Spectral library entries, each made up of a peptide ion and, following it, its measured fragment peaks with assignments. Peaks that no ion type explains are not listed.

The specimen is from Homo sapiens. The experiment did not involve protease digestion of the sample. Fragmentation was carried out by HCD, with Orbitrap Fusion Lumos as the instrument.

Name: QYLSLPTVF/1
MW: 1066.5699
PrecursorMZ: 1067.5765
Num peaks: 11
136.076 152 imm. Y
264.134 410 a2
265.153 228 y2
280.165 493 int. SLP-H2O
292.129 539 b2
298.176 219 int. SLP
405.213 487 b3
463.254 999 y4
474.236 832 b4-H2O
475.219 382 b4-NH3
492.245 264 b4
Confidence in the match: almost certain

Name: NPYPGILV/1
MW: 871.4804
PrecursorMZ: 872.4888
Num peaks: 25
136.076 433 imm. Y
184.108 79 a2
212.103 208 b2
231.170 61 y2
268.165 938 int. PGI
284.197 81 int. GIL
318.145 121 int. YPG
375.166 606 b3
381.250 577 int. PGIL
415.198 60 int. PYPG
431.228 117 int. YPGI
455.192 75 b4-NH3
472.221 52 b4
498.329 999 y5
512.214 117 b5-NH3
528.282 80 int. PYPGI
529.240 49 b5
614.329 89 a6
625.297 83 b6-NH3
641.364 63 int. PYPGIL
642.326 116 b6
661.391 125 y6
755.413 40 b7
758.442 37 y7
854.480 39 parent-H2O
Confidence in the match: almost certain